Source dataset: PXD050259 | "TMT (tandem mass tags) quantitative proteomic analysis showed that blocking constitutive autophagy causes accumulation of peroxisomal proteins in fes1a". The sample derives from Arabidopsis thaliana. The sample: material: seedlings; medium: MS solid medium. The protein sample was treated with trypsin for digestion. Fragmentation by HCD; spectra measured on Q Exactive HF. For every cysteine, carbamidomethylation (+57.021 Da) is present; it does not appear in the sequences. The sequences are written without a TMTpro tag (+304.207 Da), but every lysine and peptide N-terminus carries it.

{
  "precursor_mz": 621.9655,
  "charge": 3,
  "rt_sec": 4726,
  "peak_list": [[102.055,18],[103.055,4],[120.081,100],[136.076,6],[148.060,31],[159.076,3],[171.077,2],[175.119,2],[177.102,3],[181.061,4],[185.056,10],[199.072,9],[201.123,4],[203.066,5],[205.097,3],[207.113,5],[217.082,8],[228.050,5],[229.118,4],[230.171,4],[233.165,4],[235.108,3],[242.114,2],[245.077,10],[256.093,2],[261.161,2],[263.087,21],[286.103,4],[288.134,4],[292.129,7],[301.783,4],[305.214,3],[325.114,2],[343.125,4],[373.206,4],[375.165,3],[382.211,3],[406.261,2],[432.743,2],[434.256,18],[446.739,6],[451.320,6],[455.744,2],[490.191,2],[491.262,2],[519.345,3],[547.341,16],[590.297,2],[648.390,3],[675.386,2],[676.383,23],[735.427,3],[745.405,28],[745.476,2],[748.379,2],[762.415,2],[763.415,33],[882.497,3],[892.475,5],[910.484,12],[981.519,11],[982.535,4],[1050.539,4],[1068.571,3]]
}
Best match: ELESFASESGFLDE
Posterior probability: 99%
Calculated monoisotopic mass: 1862.8746 Da
Mass error: +0.0 ppm
Matched intensity: 78%
Backbone bonds with an ion: 8 of 13
Peak assignments: {"y1+": 148.060, "y2+": 263.087, "b1+": 434.256, "b2+": 547.341, "b3+": 676.383, "b4+": 763.415, "b5+": 910.484, "b6+": 981.519, "y2-H2O+": 245.077, "b4-H2O+": 745.405, "b5-H2O+": 892.475, "b7-H2O+": 1050.539, "a1+": 406.261, "a2+": 519.345, "a3+": 648.390, "internal-AS": 159.076, "internal-GF-CO": 177.102, "internal-ES-H2O": 199.072, "internal-LD-CO": 201.123, "internal-GF": 205.097, "internal-SF-CO": 207.113, "internal-ES": 217.082, "internal-LD": 229.118, "internal-FL-CO": 233.165, "internal-SF": 235.108, "internal-FL": 261.161, "internal-SGF": 292.129, "immonium E": 102.055, "immonium F": 120.081, "tag ion": 305.214}